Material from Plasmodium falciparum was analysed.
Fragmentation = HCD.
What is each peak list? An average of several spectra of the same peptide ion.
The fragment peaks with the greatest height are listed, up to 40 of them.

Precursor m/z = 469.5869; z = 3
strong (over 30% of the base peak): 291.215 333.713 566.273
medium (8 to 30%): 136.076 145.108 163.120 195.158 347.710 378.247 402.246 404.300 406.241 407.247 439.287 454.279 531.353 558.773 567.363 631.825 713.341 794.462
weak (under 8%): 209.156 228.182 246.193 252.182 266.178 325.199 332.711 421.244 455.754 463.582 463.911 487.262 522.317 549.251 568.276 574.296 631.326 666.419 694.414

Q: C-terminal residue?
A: K, lysine.

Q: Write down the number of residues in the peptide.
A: Residues: 7.

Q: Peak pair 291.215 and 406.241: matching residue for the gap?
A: Observed 115.026, residue mass 115.027, matched to aspartate (D).

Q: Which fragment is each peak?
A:
  291.22 y1 +K(+144.10)
  406.24 y2 +D
  566.27 y3 +C(+57.02)
  713.34 y4 +F
  209.16 b1++ +(+144.10)-K(+144.10)
  531.35 b2 +N
  266.18 b2++
  694.41 b3 +Y
  347.71 b3++
  421.24 b4++ +F
  558.77 b6++ +C(+57.02)D
  549.25 y3-NH3
  666.42 a3
  463.58 prec-H2O+++
  463.91 prec-NH3+++
  136.08 Y immonium
  145.11 whole tag

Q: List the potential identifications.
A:
- (+144.10)-K(+144.10)NYFC(+57.02)DK(+144.10) 0.99